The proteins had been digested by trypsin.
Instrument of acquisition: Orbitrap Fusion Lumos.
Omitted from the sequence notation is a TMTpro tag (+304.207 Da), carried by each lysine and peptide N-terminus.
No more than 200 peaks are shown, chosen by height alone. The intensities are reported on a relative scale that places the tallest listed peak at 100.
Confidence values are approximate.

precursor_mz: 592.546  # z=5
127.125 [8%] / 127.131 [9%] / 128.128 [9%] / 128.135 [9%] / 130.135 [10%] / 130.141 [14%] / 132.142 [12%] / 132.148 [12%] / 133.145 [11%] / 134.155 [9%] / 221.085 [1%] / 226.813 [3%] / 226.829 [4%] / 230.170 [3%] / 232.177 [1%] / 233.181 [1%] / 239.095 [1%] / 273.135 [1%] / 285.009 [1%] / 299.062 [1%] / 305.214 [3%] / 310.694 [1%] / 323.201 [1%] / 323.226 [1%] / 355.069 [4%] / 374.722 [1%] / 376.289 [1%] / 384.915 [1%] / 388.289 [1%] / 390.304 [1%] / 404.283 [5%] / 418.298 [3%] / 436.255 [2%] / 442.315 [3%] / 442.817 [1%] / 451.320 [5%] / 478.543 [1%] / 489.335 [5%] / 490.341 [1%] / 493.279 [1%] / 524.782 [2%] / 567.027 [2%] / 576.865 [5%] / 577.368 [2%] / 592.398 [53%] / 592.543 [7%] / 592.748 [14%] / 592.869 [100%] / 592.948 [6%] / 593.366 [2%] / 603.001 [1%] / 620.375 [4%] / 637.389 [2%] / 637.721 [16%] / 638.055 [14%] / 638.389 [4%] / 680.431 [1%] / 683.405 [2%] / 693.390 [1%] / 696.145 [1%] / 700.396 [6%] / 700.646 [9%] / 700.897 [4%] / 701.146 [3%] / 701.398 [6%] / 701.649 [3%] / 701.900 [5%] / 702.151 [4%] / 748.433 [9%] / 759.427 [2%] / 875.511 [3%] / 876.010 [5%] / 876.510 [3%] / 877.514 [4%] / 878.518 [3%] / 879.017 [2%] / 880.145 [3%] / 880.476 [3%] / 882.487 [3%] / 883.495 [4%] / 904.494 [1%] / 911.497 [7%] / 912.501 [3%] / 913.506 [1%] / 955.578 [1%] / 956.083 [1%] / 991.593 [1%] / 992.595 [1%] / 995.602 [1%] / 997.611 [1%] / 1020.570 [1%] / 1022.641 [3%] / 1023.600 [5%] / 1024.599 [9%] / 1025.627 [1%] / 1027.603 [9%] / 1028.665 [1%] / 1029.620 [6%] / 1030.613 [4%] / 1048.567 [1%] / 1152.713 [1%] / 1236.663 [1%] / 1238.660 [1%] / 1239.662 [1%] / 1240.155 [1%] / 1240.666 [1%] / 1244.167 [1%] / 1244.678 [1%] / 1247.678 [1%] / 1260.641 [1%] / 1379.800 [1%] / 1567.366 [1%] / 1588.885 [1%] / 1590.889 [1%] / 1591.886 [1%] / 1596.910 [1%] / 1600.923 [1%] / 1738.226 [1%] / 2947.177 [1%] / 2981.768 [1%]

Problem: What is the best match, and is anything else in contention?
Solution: LAMQYHPDKNPGDKK
Chance of being right: 99%
Next best: nothing close

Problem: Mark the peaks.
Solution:
| m/z | ion |
|---|---|
| 127.125 | reporter ion |
| 127.131 | reporter ion |
| 128.128 | reporter ion |
| 128.135 | reporter ion |
| 130.135 | reporter ion |
| 130.141 | reporter ion |
| 132.142 | reporter ion |
| 132.148 | reporter ion |
| 133.145 | reporter ion |
| 134.155 | reporter ion |
| 305.214 | tag ion |
| 384.915 | y5 3+ |
| 390.304 | a1 |
| 418.298 | b1 |
| 442.315 | y2 2+ |
| 442.817 | y2 2+ isotope |
| 451.320 | y1 |
| 489.335 | b2 |
| 490.341 | b2 isotope |
| 524.782 | b6 2+ |
| 567.027 | y7 3+ |
| 576.865 | y5 2+ |
| 577.368 | y5 2+ isotope |
| 592.543 | p 5+ |
| 592.748 | p 5+ isotope |
| 592.948 | p 5+ 2nd isotope |
| 603.001 | b10 3+ |
| 620.375 | b3 |
| 637.721 | y9 3+ |
| 638.055 | y9 3+ isotope |
| 638.389 | y9 3+ 2nd isotope |
| 683.405 | y10 3+ |
| 748.433 | b4 |
| 759.427 | internal-PDKN |
| 911.497 | b5 |
| 912.501 | b5 isotope |
| 913.506 | internal-PDKNPG |
| 1024.599 | y10 2+ |
| 1152.713 | y5 |
| 1260.641 | b8 |